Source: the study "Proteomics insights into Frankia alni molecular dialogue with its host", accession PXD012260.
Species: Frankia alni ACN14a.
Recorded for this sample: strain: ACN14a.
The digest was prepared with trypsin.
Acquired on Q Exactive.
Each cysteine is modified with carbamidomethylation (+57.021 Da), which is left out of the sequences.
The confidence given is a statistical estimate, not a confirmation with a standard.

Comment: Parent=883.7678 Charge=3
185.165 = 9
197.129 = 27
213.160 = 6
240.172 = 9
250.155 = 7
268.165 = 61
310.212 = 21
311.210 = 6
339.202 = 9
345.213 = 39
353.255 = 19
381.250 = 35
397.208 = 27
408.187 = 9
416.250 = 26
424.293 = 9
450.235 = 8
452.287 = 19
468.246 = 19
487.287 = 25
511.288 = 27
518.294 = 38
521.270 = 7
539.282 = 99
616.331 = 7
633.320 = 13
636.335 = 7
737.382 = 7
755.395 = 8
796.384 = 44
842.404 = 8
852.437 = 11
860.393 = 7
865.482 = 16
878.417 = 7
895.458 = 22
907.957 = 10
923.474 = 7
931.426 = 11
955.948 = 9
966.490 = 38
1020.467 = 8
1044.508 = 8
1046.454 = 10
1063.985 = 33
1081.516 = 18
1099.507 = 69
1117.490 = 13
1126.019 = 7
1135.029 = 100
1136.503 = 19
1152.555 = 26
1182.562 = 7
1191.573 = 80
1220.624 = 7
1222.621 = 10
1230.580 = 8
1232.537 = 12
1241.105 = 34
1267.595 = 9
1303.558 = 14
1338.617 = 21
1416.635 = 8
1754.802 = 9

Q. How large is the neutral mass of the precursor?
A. 2648.282 Da, from (m/z − 1.00728) × 3.

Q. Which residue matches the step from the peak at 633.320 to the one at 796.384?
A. The gap is 163.064, which matches tyrosine (Y), residue mass 163.063.

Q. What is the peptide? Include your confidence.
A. APVLAASERPFGDADADAVYDTLER, probability 99%

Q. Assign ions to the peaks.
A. {"y4": 518.294, "y5": 633.320, "y6": 796.384, "y7": 895.458, "y8": 966.490, "y9": 1081.516, "y10": 1152.555, "y12": 1338.617, "y17²⁺": 955.948, "y18²⁺": 1020.467, "y19²⁺": 1063.985, "y20²⁺": 1099.507, "y21²⁺": 1135.029, "y22²⁺": 1191.573, "y23²⁺": 1241.105, "b3": 268.165, "b4": 381.250, "b5": 452.287, "b17²⁺": 842.404, "y21-H2O²⁺": 1126.019, "y22-H2O²⁺": 1182.562, "b3-H2O": 250.155, "a3": 240.172, "a4": 353.255, "a5": 424.293, "VL-CO internal": 185.165, "PV internal": 197.129, "VL internal": 213.160, "PVL internal": 310.212}

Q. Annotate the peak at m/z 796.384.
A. Assignment for m/z 796.384: y6, i.e. the last 6 residues (YDTLER), charge 1+.

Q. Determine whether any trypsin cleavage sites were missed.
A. No.